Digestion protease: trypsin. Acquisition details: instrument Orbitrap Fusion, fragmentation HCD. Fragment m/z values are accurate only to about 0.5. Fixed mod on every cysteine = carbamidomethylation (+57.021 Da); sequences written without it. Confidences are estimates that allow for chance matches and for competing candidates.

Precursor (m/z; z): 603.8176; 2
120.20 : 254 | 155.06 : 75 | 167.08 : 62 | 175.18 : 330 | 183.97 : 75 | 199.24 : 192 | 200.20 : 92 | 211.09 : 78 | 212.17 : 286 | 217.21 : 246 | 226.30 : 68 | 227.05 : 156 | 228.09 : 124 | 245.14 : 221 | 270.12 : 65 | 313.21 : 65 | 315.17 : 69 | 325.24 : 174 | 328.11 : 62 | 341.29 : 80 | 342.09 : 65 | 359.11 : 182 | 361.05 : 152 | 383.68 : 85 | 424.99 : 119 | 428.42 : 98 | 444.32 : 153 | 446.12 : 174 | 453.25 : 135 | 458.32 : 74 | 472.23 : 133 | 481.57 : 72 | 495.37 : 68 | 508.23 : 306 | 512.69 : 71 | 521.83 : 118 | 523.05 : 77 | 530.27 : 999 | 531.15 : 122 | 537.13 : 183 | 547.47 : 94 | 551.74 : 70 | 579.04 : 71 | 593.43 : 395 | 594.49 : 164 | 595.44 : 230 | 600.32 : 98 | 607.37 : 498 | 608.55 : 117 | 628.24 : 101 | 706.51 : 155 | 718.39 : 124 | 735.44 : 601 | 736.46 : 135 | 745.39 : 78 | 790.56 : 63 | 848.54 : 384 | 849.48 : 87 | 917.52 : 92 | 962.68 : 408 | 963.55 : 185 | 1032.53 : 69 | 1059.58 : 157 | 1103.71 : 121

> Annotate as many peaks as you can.
175.18: y1, 217.21: a2, 245.14: b2, 341.29: b3-H2O, 359.11: b3, 424.99: y7^2, 444.32: a4, 472.23: b4, 508.23: y4, 530.27: y9^2, 600.32: b5, 607.37: y5, 608.55: y5 isotope, 718.39: y6-NH3, 735.44: y6, 736.46: y6 isotope, 848.54: y7, 849.48: y7 isotope, 917.52: b8, 962.68: y8, 963.55: y8 isotope, 1032.53: b9, 1059.58: y9

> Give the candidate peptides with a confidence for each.
FPNLQVFADR
ID confidence: confident

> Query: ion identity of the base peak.
The signal at m/z 530.27 corresponds to y9^2, namely the last 9 residues (PNLQVFADR), charge 2+.

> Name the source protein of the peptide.
MoxR family ATPase (KEC54_23250, A0AAX3WCK6), residues 151 to 160 (not unique: other genes encoding it, 2).